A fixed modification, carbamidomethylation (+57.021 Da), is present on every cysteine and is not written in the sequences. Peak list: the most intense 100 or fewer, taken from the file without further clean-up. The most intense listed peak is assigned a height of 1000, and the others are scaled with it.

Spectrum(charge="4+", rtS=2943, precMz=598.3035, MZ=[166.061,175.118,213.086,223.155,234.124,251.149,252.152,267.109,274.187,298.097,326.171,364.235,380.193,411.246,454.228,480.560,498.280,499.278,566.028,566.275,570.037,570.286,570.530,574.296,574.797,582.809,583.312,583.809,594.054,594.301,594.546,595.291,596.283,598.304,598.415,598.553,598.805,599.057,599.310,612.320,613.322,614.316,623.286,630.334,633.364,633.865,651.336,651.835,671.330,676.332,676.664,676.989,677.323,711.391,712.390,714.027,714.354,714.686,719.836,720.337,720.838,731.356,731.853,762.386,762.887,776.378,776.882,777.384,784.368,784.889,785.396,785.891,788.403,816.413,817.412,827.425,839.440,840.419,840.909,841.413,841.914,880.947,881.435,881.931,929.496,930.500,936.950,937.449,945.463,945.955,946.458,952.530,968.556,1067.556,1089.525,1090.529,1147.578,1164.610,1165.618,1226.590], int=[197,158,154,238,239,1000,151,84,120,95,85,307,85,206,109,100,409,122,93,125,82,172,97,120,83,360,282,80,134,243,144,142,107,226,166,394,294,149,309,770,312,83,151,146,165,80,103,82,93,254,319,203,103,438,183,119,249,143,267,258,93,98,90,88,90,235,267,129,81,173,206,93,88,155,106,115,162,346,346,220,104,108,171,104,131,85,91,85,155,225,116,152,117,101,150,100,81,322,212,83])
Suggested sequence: LHLHEWICHPDLQVNSHVR, 99%
Theoretical neutral mass: 2389.1862 Da
Error: -0.5 ppm
Share of listed intensity explained: 71%
Bonds covered: 17 of 18
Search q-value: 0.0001
Annotation: y1 (175.118) | y2 (274.187) | y3 (411.246) | y4 (498.280) | y5 (612.320) | y6 (711.391) | y7 (839.440) | y8 (952.530) | y9 (1067.556) | y10 (1164.610) | y10++ (582.809) | y11++ (651.336) | y12++ (731.356) | y14++ (880.947) | y15++ (945.463) | y16+++ (676.332) | y17+++ (714.027) | b2 (251.149) | b3 (364.235) | b5 (630.334) | b6 (816.413) | b7 (929.496) | b8 (1089.525) | b9 (1226.590) | b11++ (719.836) | b12++ (776.378) | b13++ (840.419) | y5-H2O (594.301) | y5-NH3 (595.291) | y10-NH3 (1147.578) | y10-NH3++ (574.296) | y15-NH3++ (936.950) | b14-NH3++ (881.435) | a2 (223.155) | p-NH3++++ (594.054) | p++++ (598.304) | PD internal (213.086) | HE internal (267.109) | CH internal (298.097) | PDL internal (326.171) | LHE internal (380.193) | PDLQ internal (454.228) | LHEW internal (566.275) | b2 13C (252.152) | y10-NH3++ 13C (574.797) | y10++ 13C (583.312) | y10++ 13C2 (583.809) | p++++ 13C (598.553) | p++++ 13C2 (598.805) | p++++ 13C3 (599.057) | y5 13C (613.322) | y11++ 13C (651.835) | y16+++ 13C (676.664) | y6 13C (712.390) | b11++ 13C (720.337) | b11++ 13C2 (720.838) | y12++ 13C (731.853) | b12++ 13C (776.882) | b12++ 13C2 (777.384) | b6 13C (817.412) | b14-NH3++ 13C (881.931) | b7 13C (930.500) | y15-NH3++ 13C (937.449) | b8 13C (1090.529) | y10 13C (1165.618)

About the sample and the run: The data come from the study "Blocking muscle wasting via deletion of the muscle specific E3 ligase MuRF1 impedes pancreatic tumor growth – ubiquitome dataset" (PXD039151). Sample from Mus musculus. Protease: trypsin. The measurements used Orbitrap Fusion Lumos as the mass spectrometer and HCD for fragmentation.